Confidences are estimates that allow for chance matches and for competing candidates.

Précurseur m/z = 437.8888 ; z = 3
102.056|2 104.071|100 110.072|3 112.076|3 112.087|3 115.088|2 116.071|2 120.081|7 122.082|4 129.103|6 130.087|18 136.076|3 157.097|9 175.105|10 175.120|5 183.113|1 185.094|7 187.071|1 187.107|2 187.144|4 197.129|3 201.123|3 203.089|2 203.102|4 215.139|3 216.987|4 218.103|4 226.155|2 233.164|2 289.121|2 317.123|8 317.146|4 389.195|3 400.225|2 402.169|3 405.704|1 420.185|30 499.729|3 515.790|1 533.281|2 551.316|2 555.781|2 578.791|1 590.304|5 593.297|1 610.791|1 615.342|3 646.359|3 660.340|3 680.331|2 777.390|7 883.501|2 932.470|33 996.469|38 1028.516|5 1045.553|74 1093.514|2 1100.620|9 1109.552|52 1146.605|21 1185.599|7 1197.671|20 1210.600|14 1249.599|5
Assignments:
175.12  y1
405.70  y6²⁺
996.47  y8
1109.55  y9
1210.60  y10
203.10  b2
590.30  y5-CH4SO
932.47  y8-CH4SO
1045.55  y9-CH4SO
1146.61  y10-CH4SO
185.09  b2-H2O
175.11  a2
102.06  imm. E
112.09  imm. R-NH3
120.08  imm. F
Putative IDs:
1. TTLGERAFM(ox)NR (confidence 0.90)
Formula: C54H90N18O18S | Monoisotopic mass: 1310.6401 Da | Source protein: Scavenger receptor class B member 1 (SCARB1, Q8WTV0) | Position in protein: 164-174 | Order taken from the database: G4-E5, R6-N10

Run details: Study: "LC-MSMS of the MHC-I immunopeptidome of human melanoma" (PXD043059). Taxonomy: Homo sapiens. Sample details: extract: MHC class I immunoprecipitated peptides. The peptides under study were measured in the absence of a protease digestion step. The data come from orbitrap.